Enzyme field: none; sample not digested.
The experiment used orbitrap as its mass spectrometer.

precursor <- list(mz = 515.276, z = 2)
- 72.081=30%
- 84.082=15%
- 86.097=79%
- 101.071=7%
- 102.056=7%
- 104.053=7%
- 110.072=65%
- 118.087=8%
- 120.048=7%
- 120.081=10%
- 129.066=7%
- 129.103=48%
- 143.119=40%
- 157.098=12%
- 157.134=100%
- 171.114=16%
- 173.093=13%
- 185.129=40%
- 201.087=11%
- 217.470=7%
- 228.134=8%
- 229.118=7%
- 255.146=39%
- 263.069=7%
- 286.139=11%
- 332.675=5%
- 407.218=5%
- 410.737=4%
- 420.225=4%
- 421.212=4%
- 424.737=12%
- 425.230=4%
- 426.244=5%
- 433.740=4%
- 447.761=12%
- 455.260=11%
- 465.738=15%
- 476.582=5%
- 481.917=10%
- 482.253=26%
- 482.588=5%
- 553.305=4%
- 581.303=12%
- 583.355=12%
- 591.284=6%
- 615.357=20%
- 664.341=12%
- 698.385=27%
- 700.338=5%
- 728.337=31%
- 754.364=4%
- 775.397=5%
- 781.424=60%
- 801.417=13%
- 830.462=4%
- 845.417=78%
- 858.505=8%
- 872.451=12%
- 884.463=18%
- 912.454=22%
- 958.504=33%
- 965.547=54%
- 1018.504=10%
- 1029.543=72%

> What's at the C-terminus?
Valine, V.

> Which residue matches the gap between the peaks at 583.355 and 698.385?
The interval measures 115.030 and matches aspartate (D), residue mass 115.027.

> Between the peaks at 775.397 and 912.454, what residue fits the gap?
A difference of 137.057 is observed; it matches histidine (H), residue mass 137.059.

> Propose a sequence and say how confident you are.
* ALM[Oxidation]DKSLHV: 0.99

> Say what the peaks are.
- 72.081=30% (immonium V)
- 84.082=15% (immonium K-NH3)
- 86.097=79% (immonium L/I)
- 101.071=7% (n/a)
- 102.056=7% (n/a)
- 104.053=7% (immonium M)
- 110.072=65% (immonium H)
- 118.087=8% (y1)
- 120.048=7% (n/a)
- 120.081=10% (n/a)
- 129.066=7% (n/a)
- 129.103=48% (n/a)
- 143.119=40% (n/a)
- 157.098=12% (n/a)
- 157.134=100% (a2)
- 171.114=16% (n/a)
- 173.093=13% (n/a)
- 185.129=40% (b2)
- 201.087=11% (n/a)
- 217.470=7% (n/a)
- 228.134=8% (y4++)
- 229.118=7% (n/a)
- 255.146=39% (y2)
- 263.069=7% (internal-M[Oxidation]D)
- 286.139=11% (n/a)
- 332.675=5% (n/a)
- 407.218=5% (n/a)
- 410.737=4% (n/a)
- 420.225=4% (n/a)
- 421.212=4% (n/a)
- 424.737=12% (n/a)
- 425.230=4% (n/a)
- 426.244=5% (n/a)
- 433.740=4% (n/a)
- 447.761=12% (n/a)
- 455.260=11% (y4)
- 465.738=15% (n/a)
- 476.582=5% (n/a)
- 481.917=10% (n/a)
- 482.253=26% (n/a)
- 482.588=5% (n/a)
- 553.305=4% (n/a)
- 581.303=12% (n/a)
- 583.355=12% (y5)
- 591.284=6% (n/a)
- 615.357=20% (n/a)
- 664.341=12% (n/a)
- 698.385=27% (y6)
- 700.338=5% (n/a)
- 728.337=31% (n/a)
- 754.364=4% (n/a)
- 775.397=5% (b7)
- 781.424=60% (y7-CH4SO)
- 801.417=13% (n/a)
- 830.462=4% (n/a)
- 845.417=78% (y7)
- 858.505=8% (n/a)
- 872.451=12% (n/a)
- 884.463=18% (a8)
- 912.454=22% (b8)
- 958.504=33% (y8)
- 965.547=54% (n/a)
- 1018.504=10% (n/a)
- 1029.543=72% (precursor)

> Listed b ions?
b2, b7 and b8.

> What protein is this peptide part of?
Melanoma antigen recognized by T-cells 1 (MLANA, Q16655), residues 56 to 64.

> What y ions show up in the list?
y1, y2, y4, y5, y6, y7 and y8.